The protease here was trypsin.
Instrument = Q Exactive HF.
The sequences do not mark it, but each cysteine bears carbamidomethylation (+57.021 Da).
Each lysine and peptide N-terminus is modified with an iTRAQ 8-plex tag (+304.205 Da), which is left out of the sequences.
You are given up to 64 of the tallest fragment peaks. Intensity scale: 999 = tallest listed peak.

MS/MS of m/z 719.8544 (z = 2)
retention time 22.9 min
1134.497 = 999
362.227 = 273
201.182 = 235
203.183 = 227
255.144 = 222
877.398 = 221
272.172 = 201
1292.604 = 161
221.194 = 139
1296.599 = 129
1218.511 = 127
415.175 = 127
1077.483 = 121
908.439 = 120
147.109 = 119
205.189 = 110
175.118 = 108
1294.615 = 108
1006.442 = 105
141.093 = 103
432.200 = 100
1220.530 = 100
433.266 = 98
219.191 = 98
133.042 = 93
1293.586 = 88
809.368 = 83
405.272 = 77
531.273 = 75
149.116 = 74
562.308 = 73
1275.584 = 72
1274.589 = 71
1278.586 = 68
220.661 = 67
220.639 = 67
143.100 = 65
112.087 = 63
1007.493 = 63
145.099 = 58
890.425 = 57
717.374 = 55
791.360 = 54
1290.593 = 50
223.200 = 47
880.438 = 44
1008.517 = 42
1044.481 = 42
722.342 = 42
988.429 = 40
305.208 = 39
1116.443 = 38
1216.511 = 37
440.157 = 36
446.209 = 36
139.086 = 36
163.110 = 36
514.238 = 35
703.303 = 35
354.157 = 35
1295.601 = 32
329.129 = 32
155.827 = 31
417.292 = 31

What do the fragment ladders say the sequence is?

The 2+ precursor at m/z 719.8544 corresponds to a neutral mass of 1437.694 Da.

y series from the C-terminal end, starting value H2O + H+ (19.018):
y1 175.118: +156.100 = R
y2 272.172: +97.054 = P
y3 432.200: +160.028 = C(+57.02)
y4 531.273: +99.073 = V
y6 717.374: +186.101 = a gap (could be S + V, in either order)
y7 877.398: +160.024 = C(+57.02)
y8 1006.442: +129.044 = E
y9 1077.483: +71.041 = A
Going from the last y ion to the whole peptide (MH+): 361.22 = G with the terminal +304.21

b series (read from the N-terminus; start 1.007, a proton):
b1 362.227: +361.220 = G with the terminal +304.21
b2 433.266: +71.039 = A
b3 562.308: +129.042 = E
b4 722.342: +160.034 = C(+57.02)
b5 809.368: +87.026 = S
b6 908.439: +99.071 = V

Match = GAECSVVCPR, mass (calc.) = 1437.701 Da.

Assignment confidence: 99%
Fragment annotation: y1 (175.118), y2 (272.172), y3 (432.200), y4 (531.273), y6 (717.374), y7 (877.398), y8 (1006.442), y9 (1077.483), b1 (362.227), b2 (433.266), b3 (562.308), b4 (722.342), b5 (809.368), b6 (908.439), y2-NH3 (255.144), y3-NH3 (415.175), y4-NH3 (514.238), y8-H2O (988.429), b5-H2O (791.360), b6-H2O (890.425), a2 (405.272), immonium R-NH3 (112.087), immonium C(cam) (133.042)